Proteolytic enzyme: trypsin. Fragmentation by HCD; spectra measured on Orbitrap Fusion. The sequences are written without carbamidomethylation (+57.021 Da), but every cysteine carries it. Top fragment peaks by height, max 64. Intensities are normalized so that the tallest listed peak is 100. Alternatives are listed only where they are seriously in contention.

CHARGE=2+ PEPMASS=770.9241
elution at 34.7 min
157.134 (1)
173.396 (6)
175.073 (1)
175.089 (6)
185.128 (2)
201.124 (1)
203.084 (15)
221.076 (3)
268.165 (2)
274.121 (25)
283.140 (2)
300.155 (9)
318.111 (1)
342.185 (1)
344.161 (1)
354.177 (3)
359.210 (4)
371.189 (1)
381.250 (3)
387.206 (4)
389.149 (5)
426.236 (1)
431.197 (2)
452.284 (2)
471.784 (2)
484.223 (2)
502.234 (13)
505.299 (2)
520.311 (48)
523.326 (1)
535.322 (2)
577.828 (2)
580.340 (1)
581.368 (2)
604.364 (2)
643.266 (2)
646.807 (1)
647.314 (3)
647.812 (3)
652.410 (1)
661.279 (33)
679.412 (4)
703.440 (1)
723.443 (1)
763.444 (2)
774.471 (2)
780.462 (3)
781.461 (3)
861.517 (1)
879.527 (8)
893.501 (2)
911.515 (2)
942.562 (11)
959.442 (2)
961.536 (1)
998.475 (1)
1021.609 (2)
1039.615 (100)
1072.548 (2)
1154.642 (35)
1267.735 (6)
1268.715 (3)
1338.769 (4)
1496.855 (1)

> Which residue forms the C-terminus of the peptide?
The residue is lysine (K).

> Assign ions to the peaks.
ion	m/z
y5	505.299
y6 +V	604.364
y7 +V	703.440
y8 +A	774.471
y10 +PA	942.562
y10++	471.784
y11 +P	1039.615
y11++	520.311
y12 +D	1154.642
y12++	577.828
y13 +L	1267.735
y14 +A	1338.769
b2 +AM	203.084
b3 +A	274.121
b4 +L	387.206
b5 +D	502.234
y11-H2O	1021.609
b5-H2O	484.223
a2	175.089
a4	359.210
internal-AL-CO	157.134
internal-AL	185.128
internal-ALD	300.155
internal-MALD	431.197
internal-PPAAVV	535.322

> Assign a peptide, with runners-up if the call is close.
AMALDPPAAVVLTGSK (prob. 99%)

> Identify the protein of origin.
enoyl-CoA hydratase (echA82, A0A0D8FW71), residues 41 to 56.